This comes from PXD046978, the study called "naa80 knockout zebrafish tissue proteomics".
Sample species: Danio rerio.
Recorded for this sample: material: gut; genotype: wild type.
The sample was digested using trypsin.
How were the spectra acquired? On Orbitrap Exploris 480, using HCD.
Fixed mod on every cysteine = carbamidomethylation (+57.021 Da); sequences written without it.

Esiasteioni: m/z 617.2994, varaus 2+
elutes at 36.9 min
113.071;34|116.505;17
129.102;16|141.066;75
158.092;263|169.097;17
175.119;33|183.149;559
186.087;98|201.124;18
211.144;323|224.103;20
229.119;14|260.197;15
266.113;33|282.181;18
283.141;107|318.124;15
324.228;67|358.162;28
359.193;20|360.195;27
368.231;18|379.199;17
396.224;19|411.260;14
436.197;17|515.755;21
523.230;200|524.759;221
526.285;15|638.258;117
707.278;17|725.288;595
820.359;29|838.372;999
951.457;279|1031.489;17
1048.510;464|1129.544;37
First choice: NAPILSDSTCR - very high, 99%
Modified residues: only the fixed ones; Chemical formula: C49H84N16O19S; Theoretical neutral mass: 1232.5819 Da; Error: +1.9 ppm; Explained intensity: 94%; Bond coverage: 8 of 10; Protein match: trypsin (prss1, Q561Z7); Protein's organism: Danio rerio; Measured neutral mass: 1232.584 Da; Termini: one end was not made by the enzyme; Order not fixed by the main ion series: N1-A2, T9-C10
Peak identities: {"a2": 158.092, "internal AP": 169.097, "y1": 175.119, "internal PI-CO": 183.149, "b2": 186.087, "internal LS": 201.124, "internal PI": 211.144, "b3-NH3": 266.113, "internal API": 282.181, "b3": 283.141, "y2-NH3": 318.124, "internal PIL": 324.228, "a4": 368.231, "b4-NH3": 379.199, "b4": 396.224, "internal PILS": 411.260, "y3": 436.197, "y9-H2O 2+": 515.755, "y4": 523.230, "y9 2+": 524.759, "internal PILSD": 526.285, "y5": 638.258, "y6-H2O": 707.278, "y6": 725.288, "y7-H2O": 820.359, "y7": 838.372, "y8": 951.457, "y9-NH3": 1031.489, "y9": 1048.510}